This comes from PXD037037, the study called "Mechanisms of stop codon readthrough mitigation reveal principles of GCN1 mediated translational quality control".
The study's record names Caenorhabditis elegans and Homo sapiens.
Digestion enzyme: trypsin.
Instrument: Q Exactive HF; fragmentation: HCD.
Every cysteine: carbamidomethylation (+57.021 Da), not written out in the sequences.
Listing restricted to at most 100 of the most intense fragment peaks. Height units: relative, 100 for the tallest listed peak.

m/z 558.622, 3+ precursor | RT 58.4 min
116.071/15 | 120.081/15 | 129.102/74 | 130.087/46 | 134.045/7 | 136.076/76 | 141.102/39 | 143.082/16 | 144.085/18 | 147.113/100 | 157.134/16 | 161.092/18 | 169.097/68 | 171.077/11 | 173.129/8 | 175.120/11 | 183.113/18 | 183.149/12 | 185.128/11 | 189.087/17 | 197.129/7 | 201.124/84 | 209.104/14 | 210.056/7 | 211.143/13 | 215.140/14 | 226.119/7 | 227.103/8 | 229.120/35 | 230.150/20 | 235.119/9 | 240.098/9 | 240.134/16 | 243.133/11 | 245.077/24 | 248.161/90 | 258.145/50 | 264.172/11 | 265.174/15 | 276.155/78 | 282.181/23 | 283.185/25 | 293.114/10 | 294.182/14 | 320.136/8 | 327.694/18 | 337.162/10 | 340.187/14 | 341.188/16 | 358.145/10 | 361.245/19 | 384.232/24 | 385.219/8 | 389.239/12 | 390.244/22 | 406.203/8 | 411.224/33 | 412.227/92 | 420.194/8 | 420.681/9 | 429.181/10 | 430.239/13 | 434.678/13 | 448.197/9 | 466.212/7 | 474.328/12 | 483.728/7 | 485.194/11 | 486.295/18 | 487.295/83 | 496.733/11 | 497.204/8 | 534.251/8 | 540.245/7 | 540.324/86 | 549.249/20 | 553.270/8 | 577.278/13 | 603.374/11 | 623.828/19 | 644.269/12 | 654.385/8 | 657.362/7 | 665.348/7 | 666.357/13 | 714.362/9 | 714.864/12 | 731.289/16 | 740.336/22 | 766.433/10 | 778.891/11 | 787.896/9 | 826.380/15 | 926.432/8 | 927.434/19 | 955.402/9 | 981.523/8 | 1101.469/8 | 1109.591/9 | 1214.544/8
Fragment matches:
147.113	y1 +K
248.161	y2 +T
361.245	y3 +I
474.328	y4 +L
603.374	y5 +E
766.433	y6 +Y
981.523	y8 +NT
1109.591	y9 +Q
623.828	y10++ +H
787.896	y13++ +EQA
229.120	b2 +VE
129.102	y1-H2O
130.087	y1-NH3
230.150	y2-H2O
116.071	y2-NH3++
714.362	y12-H2O++
714.864	y12-NH3++
778.891	y13-H2O++
201.124	a2
337.162	internal QAH
136.076	Y immonium
Candidate: VEQAHQNTYELITK
ID confidence: confident, 99%
Could also be: -
Modifications: none | Molecular formula: C73H116N20O25 | Theoretical neutral mass: 1672.8420 Da | Matched intensity: 32% | Backbone bonds with an ion: 11 of 13 | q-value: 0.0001 | Protein's organism: Caenorhabditis elegans